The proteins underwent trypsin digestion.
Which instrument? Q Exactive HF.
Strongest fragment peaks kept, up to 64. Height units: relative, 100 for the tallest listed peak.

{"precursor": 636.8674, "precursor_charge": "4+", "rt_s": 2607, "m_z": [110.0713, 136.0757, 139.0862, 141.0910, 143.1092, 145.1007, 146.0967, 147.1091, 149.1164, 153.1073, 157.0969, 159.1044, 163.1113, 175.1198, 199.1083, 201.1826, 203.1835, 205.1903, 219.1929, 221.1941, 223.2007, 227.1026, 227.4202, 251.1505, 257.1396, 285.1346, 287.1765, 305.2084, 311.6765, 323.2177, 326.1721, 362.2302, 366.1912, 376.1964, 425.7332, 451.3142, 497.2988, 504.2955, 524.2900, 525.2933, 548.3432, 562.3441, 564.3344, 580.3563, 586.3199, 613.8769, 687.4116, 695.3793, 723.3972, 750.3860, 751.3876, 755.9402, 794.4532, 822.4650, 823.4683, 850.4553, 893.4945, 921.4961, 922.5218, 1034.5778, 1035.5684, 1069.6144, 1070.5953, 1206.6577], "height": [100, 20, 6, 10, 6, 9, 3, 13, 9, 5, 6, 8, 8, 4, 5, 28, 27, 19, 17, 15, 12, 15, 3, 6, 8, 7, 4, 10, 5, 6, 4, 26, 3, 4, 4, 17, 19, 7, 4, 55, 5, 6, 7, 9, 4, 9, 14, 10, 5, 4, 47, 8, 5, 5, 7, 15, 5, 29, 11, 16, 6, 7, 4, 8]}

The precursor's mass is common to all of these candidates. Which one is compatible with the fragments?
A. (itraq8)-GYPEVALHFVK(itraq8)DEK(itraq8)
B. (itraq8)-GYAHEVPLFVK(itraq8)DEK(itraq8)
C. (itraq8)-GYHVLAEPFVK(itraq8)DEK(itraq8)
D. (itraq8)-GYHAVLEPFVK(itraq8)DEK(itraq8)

Candidate A. Ion matches (b and y): 14 for A, 8 for B, 8 for C and 8 for D.

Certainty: 99%
Interpreted peaks: 110.0713 = imm(H); 136.0757 = imm(Y); 199.1083 = internal PE-CO; 227.1026 = internal PE; 251.1505 = internal LH; 257.1396 = internal HF-CO; 285.1346 = internal HF; 305.2084 = intact tag; 362.2302 = b1; 451.3142 = y1; 497.2988 = a2; 504.2955 = y7+++; 525.2933 = b2; 562.3441 = y2-H2O; 580.3563 = y2; 586.3199 = b8++; 613.8769 = y5++; 687.4116 = y6++; 695.3793 = y3; 723.3972 = a4; 751.3876 = b4; 755.9402 = y7++; 822.4650 = a5; 850.4553 = b5; 893.4945 = a6; 921.4961 = b6; 1034.5778 = b7